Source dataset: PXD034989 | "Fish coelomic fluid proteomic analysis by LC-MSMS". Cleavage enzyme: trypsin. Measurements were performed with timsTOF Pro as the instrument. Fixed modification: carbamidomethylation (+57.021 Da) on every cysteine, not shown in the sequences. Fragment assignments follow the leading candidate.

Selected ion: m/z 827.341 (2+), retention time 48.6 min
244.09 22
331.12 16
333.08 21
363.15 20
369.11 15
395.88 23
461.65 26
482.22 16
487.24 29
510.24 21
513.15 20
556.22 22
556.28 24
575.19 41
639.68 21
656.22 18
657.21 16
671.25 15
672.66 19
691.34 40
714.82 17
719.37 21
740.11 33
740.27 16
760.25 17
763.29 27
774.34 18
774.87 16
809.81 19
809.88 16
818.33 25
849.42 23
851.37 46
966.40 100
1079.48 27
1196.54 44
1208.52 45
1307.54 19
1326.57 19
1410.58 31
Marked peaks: y(5) 691.34, y(6) 851.37, y(7) 966.40, y(8) 1079.48, y(9) 1208.52, y(11) 1410.58, b(2) 244.09, b(3) 331.12, b(5) 575.19, y(4)-H2O 487.24, b(6)-NH3 671.25, p-H2O²⁺ 818.33
Putative IDs:
1. DQSDELDCWEQTK (very high, 99%)
PTMs: only the fixed ones
Elemental formula: C67H100N18O29S
Calculated mass: 1652.6624 Da
Explained intensity: 43%
Bond coverage: 7 of 12
From protein: Low-density lipoprotein receptor-related protein 2-like (LOC116048902, A0A8C9XQ48)
Precursor neutral mass: 1652.667 Da